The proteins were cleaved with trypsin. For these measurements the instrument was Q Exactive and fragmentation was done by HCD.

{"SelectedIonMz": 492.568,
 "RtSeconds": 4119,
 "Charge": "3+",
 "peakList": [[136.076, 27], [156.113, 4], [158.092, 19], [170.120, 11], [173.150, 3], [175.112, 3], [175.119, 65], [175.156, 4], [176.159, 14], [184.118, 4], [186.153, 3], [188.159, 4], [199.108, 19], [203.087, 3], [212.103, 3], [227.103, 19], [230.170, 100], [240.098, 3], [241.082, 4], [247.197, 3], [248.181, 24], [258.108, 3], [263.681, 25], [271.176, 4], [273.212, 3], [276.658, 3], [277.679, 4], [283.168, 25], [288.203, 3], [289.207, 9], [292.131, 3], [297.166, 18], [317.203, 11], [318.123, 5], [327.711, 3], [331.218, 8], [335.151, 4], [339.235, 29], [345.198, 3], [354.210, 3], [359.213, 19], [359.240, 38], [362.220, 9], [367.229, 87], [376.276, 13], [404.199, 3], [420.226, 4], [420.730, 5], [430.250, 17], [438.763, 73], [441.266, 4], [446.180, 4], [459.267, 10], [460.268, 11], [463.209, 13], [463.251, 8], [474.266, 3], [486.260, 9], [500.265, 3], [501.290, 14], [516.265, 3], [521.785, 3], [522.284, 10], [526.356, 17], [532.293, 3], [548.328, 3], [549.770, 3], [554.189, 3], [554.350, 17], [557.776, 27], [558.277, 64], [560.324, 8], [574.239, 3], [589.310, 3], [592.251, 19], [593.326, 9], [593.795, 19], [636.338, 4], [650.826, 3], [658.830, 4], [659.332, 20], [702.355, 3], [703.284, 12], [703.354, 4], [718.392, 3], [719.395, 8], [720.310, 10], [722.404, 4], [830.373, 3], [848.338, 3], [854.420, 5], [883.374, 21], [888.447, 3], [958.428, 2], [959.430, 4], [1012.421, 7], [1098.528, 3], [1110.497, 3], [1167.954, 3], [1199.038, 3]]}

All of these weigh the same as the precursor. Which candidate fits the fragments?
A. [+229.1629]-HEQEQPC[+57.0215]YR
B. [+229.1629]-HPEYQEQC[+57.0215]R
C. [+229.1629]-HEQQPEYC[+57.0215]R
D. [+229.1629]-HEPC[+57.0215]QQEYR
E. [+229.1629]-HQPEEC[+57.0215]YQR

B

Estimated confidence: very high, 99%
Interpreted peaks: y1 at 175.119, y2 at 335.151, y3 at 463.209, y4 at 592.251, y5 at 720.310, y6 at 883.374, y7 at 1012.421, b1 at 367.229, b1^2+ at 184.118, b3 at 593.326, b3^2+ at 297.166, y1-NH3 at 158.092, y2-NH3 at 318.123, y3-NH3 at 446.180, y4-H2O at 574.239, y5-NH3 at 703.284, a1 at 339.235, immonium Y at 136.076, cleaved tag at 230.170